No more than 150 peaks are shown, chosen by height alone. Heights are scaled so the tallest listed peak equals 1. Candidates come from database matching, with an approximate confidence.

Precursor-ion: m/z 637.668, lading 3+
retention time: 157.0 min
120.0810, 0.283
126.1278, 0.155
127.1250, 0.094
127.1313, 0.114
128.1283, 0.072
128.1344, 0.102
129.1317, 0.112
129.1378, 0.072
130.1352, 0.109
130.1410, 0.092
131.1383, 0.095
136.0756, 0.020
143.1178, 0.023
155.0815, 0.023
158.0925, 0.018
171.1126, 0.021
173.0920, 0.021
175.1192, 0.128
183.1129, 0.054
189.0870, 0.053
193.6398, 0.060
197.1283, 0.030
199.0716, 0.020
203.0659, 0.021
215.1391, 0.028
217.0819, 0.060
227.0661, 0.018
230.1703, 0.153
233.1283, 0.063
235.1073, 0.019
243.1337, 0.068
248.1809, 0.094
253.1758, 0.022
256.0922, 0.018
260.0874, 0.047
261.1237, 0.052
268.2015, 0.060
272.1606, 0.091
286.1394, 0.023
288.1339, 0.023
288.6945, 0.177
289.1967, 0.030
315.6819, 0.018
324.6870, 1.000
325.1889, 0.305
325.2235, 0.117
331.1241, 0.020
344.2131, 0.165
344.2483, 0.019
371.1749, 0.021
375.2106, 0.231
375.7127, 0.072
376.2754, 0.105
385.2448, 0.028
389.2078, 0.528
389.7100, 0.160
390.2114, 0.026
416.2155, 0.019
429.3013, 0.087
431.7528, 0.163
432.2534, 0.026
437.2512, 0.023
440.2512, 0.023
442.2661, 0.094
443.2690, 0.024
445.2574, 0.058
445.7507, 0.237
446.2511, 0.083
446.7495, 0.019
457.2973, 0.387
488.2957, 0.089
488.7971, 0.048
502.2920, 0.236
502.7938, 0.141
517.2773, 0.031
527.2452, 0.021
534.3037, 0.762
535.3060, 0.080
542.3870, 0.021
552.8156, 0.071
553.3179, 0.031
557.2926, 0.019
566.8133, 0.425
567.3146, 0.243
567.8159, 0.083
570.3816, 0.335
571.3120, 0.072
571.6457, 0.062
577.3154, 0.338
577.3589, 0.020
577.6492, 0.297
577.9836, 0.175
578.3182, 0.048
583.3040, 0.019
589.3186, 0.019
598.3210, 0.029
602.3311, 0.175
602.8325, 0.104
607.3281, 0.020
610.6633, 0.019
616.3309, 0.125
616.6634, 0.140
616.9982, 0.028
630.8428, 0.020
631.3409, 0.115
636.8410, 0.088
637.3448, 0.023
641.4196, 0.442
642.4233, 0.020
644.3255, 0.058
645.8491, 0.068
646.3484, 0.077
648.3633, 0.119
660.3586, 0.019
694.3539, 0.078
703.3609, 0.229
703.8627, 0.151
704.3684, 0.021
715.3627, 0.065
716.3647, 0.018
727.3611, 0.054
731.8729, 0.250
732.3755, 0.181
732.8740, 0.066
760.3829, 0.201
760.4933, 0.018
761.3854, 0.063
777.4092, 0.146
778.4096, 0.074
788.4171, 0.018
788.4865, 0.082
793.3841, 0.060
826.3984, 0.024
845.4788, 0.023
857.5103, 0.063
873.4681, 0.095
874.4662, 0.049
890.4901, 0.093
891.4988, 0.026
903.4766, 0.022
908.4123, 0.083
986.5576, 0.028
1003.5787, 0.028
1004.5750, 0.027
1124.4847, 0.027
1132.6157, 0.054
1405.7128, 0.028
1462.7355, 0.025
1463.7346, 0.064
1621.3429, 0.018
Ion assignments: 193.6398: b1(2+) +[+229.1629]-R | 648.3633: b3 +FD | 324.6870: b3(2+) | 777.4092: b4 +E | 389.2078: b4(2+) | 890.4901: b5 +I | 445.7507: b5(2+) | 1003.5787: b6 +L | 502.2920: b6(2+) | 1132.6157: b7 +E | 566.8133: b7(2+) | 602.3311: b8(2+) +A | 645.8491: b9(2+) +S | 1405.7128: b10 +D | 703.3609: b10(2+) | 1462.7355: b11 +G | 731.8729: b11(2+) | 788.4171: b12(2+) +I | 171.1126: y2-18 | 272.1606: y3-64 | 385.2448: y4-64 | 442.2661: y5-64 | 557.2926: y6-64 | 644.3255: y7-64 | 715.3627: y8-64 | 631.3409: b3-17 | 315.6819: b3-18(2+) | 760.3829: b4-17 | 873.4681: b5-17 | 986.5576: b6-17 | 694.3539: b10-18(2+) | 616.3309: prec-64(3+) | 203.0659: internal SD | 215.1391: internal EI-28 | 243.1337: internal EI | 260.0874: internal SDG | 286.1394: internal DGI | 331.1241: internal ASDG | 120.0810: immonium F | 230.1703: whole tag | 126.1278: reporter ion | 127.1250: reporter ion | 127.1313: reporter ion | 128.1283: reporter ion | 128.1344: reporter ion | 129.1317: reporter ion | 129.1378: reporter ion | 130.1352: reporter ion | 130.1410: reporter ion | 131.1383: reporter ion | 325.1889: b3(2+) 13C | 389.7100: b4(2+) 13C | 390.2114: b4(2+) 13C2 | 443.2690: y5-64 13C | 446.2511: b5(2+) 13C | 446.7495: b5(2+) 13C2 | 502.7938: b6(2+) 13C | 567.3146: b7(2+) 13C | 567.8159: b7(2+) 13C2 | 602.8325: b8(2+) 13C | 616.6634: prec-64(3+) 13C | 616.9982: prec-64(3+) 13C2 | 646.3484: b9(2+) 13C | 703.8627: b10(2+) 13C | 704.3684: b10(2+) 13C2 | 716.3647: y8-64 13C | 732.3755: b11(2+) 13C | 732.8740: b11(2+) 13C2 | 761.3854: b4-17 13C | 778.4096: b4 13C | 874.4662: b5-17 13C | 891.4988: b5 13C | 1004.5750: b6 13C
Hits: {"[+229.1629]-RFDEILEASDGIM[+15.9949]VA": "strong, 90%"}
Modified residues: a TMT 6/10/11-plex tag on the N-terminus and oxidation on M13; Elemental formula: C80[13C]4H136N19[15N]O28S; Backbone bonds with an ion: 11 of 14; Source protein: Pyruvate kinase PKM (PKM, P14618); Species: Homo sapiens; Specificity: one end was not made by the enzyme; Order not fixed by the main ion series: F2-D3, M13-A15

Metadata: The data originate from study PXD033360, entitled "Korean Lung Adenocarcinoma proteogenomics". The sample was taken from Homo sapiens. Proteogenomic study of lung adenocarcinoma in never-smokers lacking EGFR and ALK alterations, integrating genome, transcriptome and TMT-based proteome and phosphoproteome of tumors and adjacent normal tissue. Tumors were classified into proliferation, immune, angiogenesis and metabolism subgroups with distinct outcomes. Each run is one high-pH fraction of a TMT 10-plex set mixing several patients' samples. Experimental condition: material: lung tissue; clinical group: never-smoker lung adenocarcinoma without EGFR or ALK alteration; extract: tryptic peptides, high-pH reversed-phase fraction, global proteome; fraction: 15. The proteins were cleaved with trypsin. Instrument: Q Exactive; fragmentation: HCD.